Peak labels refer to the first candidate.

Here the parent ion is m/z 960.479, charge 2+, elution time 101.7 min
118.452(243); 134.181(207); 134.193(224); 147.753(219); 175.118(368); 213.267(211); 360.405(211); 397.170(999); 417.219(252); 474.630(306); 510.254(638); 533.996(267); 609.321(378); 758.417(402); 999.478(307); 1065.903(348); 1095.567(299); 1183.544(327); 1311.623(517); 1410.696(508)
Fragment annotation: y1 +R = 175.118; y3 +NQ = 417.219; y6 +ELV = 758.417; y10 = 1311.623; y11 +V = 1410.696; b4 = 397.170; b5 +I = 510.254; b6 +V = 609.321; b9 +QDF = 999.478
Candidates:
#1 [Gln->pyro-Glu]-QAVDIVQDFYELVNQR	0.90
Formula: C86H130N22O28
Theoretical neutral mass: 1918.9425 Da

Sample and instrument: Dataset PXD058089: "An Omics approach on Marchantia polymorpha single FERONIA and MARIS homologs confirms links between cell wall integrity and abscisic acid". The analysed material came from Marchantia polymorpha. Recorded for this sample: run type: fraction series; material: thallus with rhizoids; pooled conditions: Tak-1, Tak-2, Mpfer-1, Mpmri-1; extract: strong cation exchange fractionation; fraction: SCX fraction 5. Enzyme used for proteolysis: trypsin. For these measurements the instrument was Q Exactive Plus and fragmentation was done by HCD.